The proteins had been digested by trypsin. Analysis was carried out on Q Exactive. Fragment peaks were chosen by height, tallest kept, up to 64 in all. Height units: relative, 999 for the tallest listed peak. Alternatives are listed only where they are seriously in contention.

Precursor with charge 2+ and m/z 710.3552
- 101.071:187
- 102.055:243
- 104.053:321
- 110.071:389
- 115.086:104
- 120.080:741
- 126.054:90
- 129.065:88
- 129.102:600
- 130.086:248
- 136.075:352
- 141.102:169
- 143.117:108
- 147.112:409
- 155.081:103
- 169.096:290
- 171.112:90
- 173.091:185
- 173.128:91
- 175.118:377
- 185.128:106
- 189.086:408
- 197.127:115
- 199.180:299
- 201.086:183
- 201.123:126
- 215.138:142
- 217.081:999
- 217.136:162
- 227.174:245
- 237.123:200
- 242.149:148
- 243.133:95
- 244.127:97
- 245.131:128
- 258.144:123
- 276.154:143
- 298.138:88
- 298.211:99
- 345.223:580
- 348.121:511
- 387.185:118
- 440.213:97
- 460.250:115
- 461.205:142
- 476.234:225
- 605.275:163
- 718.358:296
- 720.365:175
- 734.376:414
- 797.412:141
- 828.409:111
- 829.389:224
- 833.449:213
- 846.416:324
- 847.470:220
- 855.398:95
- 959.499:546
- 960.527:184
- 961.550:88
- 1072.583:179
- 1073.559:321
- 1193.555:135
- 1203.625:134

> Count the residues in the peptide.
Peptide length = 12 residues.

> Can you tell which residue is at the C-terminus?
Lysine (K)

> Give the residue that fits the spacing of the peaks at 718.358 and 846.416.
The match is glutamine (Q): gap 128.058, residue mass 128.059.

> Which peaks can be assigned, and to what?
y1 (147.112), y2 (276.154), y4 (476.234), y5 (605.275), y6 (718.358), y7 (846.416), y8 (959.499), y9 (1072.583), y10 (1203.625), b2 (217.081), b3 (348.121), b4 (461.205), y1-H2O (129.102), y1-NH3 (130.086), y2-H2O (258.144), y3-H2O (387.185), y7-H2O (828.409), y7-NH3 (829.389), b7-H2O (797.412), a2 (189.086), immonium Q (101.071), immonium E (102.055), immonium M (104.053)

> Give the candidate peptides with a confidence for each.
SEMLLQLEAEEK (very high, 99%)

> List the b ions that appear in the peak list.
b2, b3 and b4.

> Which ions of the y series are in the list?
y1, y2, y4, y5, y6, y7, y8, y9 and y10.

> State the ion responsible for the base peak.
m/z 217.081 corresponds to b2, i.e. the first 2 residues (SE), charge 1+.

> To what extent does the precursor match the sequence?
Error -0.3 ppm vs. calculated m/z 710.3554.